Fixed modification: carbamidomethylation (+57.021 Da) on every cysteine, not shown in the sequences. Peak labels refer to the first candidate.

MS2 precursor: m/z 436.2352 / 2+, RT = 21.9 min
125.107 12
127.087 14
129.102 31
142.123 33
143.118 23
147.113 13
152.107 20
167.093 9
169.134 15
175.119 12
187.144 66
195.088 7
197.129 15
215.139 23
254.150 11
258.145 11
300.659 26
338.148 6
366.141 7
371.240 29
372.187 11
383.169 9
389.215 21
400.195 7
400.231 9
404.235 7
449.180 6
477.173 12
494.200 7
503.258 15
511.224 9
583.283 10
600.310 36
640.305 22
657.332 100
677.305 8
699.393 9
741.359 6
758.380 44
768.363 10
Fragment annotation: y1-H2O (129.102) | y1 (147.113) | a2 (187.144) | b2-H2O (197.129) | b2 (215.139) | b3-H2O (254.150) | y2-NH3 (258.145) | y5^2+ (300.659) | y3-NH3 (372.187) | internal-GPNN (383.169) | y3 (389.215) | y4 (503.258) | y5-NH3 (583.283) | y5 (600.310) | y6-NH3 (640.305) | y6 (657.332) | y7-NH3 (741.359) | y7 (758.380)
Top candidate: LTGPNNQK
Chance of being right: 99%
Elemental formula: C36H62N12O13 | Calculated mass: 870.4559 Da | Bond coverage: 6 of 7 | From protein: Secretogranin-2 (SCG2, P13521) | Taxon: Homo sapiens | Observed mass: 870.456 Da | Residues the ladder does not order: N6-Q7

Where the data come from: Sample species: Homo sapiens. The sample: clinical group: histologically normal; time: fetal; material: brain; extract: basic reversed-phase peptide fractionation; method: basic reversed-phase fractionation, LTQ Orbitrap Elite; fraction: 08. Digestion of the proteins employed trypsin. Note that fragmentation was by HCD.